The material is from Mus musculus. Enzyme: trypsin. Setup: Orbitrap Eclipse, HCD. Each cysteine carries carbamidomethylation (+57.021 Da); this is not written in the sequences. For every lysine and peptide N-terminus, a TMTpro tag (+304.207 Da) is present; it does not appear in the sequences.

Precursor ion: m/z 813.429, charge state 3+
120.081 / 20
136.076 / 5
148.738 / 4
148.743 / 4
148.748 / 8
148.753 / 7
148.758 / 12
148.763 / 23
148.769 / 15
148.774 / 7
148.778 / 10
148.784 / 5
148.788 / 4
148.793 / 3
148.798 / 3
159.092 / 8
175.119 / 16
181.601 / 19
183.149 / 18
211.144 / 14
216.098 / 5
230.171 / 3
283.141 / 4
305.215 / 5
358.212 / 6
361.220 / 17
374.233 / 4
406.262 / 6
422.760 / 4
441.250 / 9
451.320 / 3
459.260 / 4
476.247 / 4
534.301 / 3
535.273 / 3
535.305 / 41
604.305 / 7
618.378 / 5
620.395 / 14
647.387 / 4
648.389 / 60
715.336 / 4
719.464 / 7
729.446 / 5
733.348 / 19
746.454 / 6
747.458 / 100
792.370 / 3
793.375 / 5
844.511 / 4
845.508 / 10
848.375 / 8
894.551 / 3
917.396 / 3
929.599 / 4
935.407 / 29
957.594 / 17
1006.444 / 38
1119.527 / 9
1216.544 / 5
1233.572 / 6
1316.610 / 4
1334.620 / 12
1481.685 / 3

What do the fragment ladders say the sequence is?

The precursor ion (m/z 813.429, charge 3+) has a neutral mass of 2437.265 Da.

For the y series, read from the C-terminus and start from water plus a proton (19.018):
y1 175.119: +156.101 = R
y3 361.220: +186.101 = a gap that fits S + V (order open)
y4 476.247: +115.027 = D
y5 604.305: +128.058 = Q
y6 733.348: +129.043 = E
y7 848.375: +115.027 = D
y8 935.407: +87.032 = S
y9 1006.444: +71.037 = A
y10 1119.527: +113.083 = L/I
y11 1233.572: +114.045 = N
y12 1334.620: +101.048 = T
y13 1481.685: +147.065 = F
What remains between the final y ion and the whole peptide (MH+)? 956.59 = a stretch that the mass alone does not identify

b ions in order from the N-terminus, measured from a proton (1.007):
b1 406.262: +405.255 = T with the terminal +304.21
b2 535.305: +129.043 = E
b3 648.389: +113.084 = L/I
b4 747.458: +99.069 = V
b5 844.511: +97.053 = P
b6 957.594: +113.083 = L/I

Sequence with mass gaps: TELVPLFTNLASDEQD<gap 186.101>R. Leu and Ile weigh the same, so both are written L.

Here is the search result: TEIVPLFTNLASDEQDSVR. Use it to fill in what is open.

SV accounts for the 186.101 gap (calc. 186.100).
The peptide's calculated mass is 2437.266 Da.

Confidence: 0.99
Peaks accounted for:
ion	m/z
y1	175.119
y3	361.220
y4	476.247
y5	604.305
y6	733.348
y7	848.375
y8	935.407
y9	1006.444
y10	1119.527
y11	1233.572
y12	1334.620
y13	1481.685
b1	406.262
b2	535.305
b3	648.389
b4	747.458
b5	844.511
b6	957.594
y6-H2O	715.336
y8-H2O	917.396
y11-NH3	1216.544
y12-H2O	1316.610
b4-H2O	729.446
a3	620.395
a4	719.464
a6	929.599
PL-CO internal	183.149
PL internal	211.144
TN internal	216.098
PLF internal	358.212
PLFT internal	459.260
imm. F	120.081
whole tag	305.215